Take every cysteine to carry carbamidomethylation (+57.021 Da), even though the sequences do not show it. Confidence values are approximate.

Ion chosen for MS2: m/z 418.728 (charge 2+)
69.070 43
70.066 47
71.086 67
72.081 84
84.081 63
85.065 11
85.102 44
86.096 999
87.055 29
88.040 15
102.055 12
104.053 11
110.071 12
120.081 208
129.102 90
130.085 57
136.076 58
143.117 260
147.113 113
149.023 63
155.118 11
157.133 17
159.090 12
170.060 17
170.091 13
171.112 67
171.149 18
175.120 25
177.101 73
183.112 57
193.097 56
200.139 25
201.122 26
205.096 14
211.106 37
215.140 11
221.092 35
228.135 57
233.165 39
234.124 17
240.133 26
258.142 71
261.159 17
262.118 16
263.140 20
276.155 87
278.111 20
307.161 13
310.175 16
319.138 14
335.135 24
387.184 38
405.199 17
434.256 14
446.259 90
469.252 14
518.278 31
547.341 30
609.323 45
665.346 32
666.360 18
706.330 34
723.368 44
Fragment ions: 84.08: imm. K-17; 86.10: imm. L/I; 87.06: imm. N; 102.06: imm. E; 129.10: y1-18; 130.09: y1-17; 136.08: imm. Y; 147.11: y1; 193.10: int YG-28; 200.14: a2; 211.11: b2-17; 221.09: int YG; 228.14: b2; 278.11: int NY; 335.14: int NYG; 446.26: y4; 609.32: y5; 706.33: y6-17; 723.37: y6
Likeliest peptide: INYGELK
Confidence: tentative
Lower-ranked matches: IYNGELK (doubtful)

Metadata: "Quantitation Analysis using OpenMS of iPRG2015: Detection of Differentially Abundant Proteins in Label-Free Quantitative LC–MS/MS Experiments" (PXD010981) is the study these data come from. This one is from Saccharomyces cerevisiae. Conditions of this sample: strain: S288c (ATCC 204508); material: tryptic digest of whole cells with spiked-in protein digests; spike-in mixture: sample 1. Proteins were proteolysed with trypsin. Fragmentation was carried out by HCD, with Q Exactive as the instrument.